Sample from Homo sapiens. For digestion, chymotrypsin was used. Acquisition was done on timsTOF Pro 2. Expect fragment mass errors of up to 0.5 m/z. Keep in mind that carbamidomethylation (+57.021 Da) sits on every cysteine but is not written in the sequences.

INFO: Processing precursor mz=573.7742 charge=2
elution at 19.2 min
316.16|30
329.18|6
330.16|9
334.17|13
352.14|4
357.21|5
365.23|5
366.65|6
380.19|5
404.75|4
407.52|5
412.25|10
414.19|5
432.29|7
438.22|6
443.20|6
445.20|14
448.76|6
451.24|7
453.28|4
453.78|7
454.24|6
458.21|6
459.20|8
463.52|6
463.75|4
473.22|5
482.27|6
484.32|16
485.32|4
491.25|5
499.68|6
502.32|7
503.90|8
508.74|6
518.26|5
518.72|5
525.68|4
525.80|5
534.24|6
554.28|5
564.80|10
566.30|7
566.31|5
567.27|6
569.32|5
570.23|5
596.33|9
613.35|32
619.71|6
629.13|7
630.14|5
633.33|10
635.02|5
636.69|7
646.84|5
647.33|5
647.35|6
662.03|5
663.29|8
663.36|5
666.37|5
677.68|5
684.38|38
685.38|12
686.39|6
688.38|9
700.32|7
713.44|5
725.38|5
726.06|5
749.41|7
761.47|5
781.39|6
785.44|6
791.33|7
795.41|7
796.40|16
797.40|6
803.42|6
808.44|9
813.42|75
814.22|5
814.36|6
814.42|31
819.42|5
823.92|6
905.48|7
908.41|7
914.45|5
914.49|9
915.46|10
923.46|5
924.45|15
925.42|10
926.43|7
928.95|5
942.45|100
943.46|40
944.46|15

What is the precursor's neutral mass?
The calculation (m/z − 1.00728) × 2 returns 1145.534 Da.

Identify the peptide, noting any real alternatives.
KNLQEAEEW (0.99)

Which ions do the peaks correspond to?
y2 (334.17) | y4 (534.24) | y5 (663.29) | y6 (791.33) | b4 (484.32) | b5 (613.35) | b6 (684.38) | b7 (813.42) | b8 (942.45) | y2-H2O (316.16) | y3-H2O (445.20) | b5-NH3 (596.33) | b6-H2O (666.37) | b7-H2O (795.41) | b7-NH3 (796.40) | b8-H2O (924.45) | a8 (914.49) | parent-H2O(2+) (564.80) | b4 13C (485.32) | b6 13C (685.38) | b7-NH3 13C (797.40) | b8 13C (943.46)